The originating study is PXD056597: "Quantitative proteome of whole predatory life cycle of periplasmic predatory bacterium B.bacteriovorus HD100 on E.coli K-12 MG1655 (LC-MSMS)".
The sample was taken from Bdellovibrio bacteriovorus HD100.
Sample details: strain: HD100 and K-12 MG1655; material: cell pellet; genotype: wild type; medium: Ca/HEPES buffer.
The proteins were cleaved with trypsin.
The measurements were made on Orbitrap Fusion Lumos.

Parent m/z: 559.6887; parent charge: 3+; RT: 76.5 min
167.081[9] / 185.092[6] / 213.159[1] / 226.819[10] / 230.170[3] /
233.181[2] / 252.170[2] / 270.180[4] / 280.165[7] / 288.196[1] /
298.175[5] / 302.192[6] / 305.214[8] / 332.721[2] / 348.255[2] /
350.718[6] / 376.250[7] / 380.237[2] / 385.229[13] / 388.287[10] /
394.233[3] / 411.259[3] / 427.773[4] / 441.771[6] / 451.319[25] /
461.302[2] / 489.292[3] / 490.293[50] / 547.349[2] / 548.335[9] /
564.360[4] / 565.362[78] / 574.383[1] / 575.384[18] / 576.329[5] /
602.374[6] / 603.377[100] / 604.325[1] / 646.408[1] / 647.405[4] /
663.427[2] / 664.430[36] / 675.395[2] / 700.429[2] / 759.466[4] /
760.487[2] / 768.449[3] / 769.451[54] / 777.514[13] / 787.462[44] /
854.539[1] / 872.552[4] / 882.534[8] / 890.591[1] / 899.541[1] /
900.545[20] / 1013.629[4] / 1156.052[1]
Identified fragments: 451.32 (y1 +K[TMTpro]) | 565.36 (y2 +N) | 664.43 (y3 +V) | 332.72 (y3++) | 777.51 (y4 +L) | 890.59 (y5 +I) | 376.25 (b1 +[TMTpro]-A) | 490.29 (b2 +N) | 603.38 (b3 +I) | 700.43 (b4 +P) | 787.46 (b5 +S) | 900.55 (b6 +I) | 1013.63 (b7 +L) | 547.35 (y2-H2O) | 548.34 (y2-NH3) | 647.41 (y3-NH3) | 760.49 (y4-NH3) | 769.45 (b5-H2O) | 882.53 (b6-H2O) | 348.26 (a1) | 575.38 (a3) | 759.47 (a5) | 872.55 (a6) | 167.08 (PS-H2O internal) | 185.09 (PS internal) | 213.16 (LV internal) | 280.17 (IPS-H2O internal) | 298.18 (IPS internal) | 411.26 (IPSI internal) | 305.21 (tag ion)
Plausible peptides:
- [TMTpro]-ANIPSILVNK[TMTpro], low
- [TMTpro]-ANIPSIIVNK[TMTpro], low